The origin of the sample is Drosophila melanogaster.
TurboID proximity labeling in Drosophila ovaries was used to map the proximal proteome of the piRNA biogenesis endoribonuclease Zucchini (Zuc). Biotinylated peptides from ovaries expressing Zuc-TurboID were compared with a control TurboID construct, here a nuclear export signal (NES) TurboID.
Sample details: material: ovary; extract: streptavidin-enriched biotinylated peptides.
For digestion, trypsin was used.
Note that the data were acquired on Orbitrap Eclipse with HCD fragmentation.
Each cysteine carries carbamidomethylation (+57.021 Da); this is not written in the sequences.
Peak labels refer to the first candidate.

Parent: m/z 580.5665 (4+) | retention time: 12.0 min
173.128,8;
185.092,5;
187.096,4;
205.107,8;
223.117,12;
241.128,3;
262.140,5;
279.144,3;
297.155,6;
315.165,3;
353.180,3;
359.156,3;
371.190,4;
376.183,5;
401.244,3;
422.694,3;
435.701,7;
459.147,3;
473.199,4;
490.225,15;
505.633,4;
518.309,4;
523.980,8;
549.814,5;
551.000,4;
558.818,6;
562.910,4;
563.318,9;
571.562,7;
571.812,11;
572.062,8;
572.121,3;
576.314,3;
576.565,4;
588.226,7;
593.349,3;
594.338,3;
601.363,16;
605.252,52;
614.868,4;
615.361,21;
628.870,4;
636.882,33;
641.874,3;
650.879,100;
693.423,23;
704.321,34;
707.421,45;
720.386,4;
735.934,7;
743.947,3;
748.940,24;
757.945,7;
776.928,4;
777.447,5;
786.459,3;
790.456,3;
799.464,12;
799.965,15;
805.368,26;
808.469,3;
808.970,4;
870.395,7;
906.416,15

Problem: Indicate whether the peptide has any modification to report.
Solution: No, nothing to report.

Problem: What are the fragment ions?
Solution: y_2 = 262.140, y_3 = 376.183, y_4 = 490.225, y_5 = 605.252, y_6 = 704.321, y_7 = 805.368, y_8 = 906.416, b_9++ = 558.818, b_10++ = 615.361, b_11++ = 650.879, b_12++ = 707.421, b_13++ = 757.945, b_13+++ = 505.633, b_14++ = 808.469, y_3-NH3 = 359.156, y_4-NH3 = 473.199, y_5-NH3 = 588.226, b_9-H2O++ = 549.814, b_11-H2O++ = 641.874, b_13-H2O++ = 748.940, b_14-H2O++ = 799.464, precursor-NH3++++ = 576.314, DNND internal = 459.147, precursor-NH3++++ isotope = 576.565, b_14-H2O++ isotope = 799.965, b_14++ isotope = 808.970

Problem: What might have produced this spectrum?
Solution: LVRRKTCTTLALTTVDNNDK
Conf.: confident, 99%
Other candidates: none in contention

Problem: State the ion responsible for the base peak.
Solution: That's b_11++ at m/z 650.879, in other words the first 11 residues (LVRRKTCTTLA), charge 2+.

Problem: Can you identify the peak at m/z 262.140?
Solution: m/z 262.140: y_2, the last 2 residues (DK), charge 1+.

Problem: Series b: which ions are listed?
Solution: b9, b10, b11, b12, b13 and b14.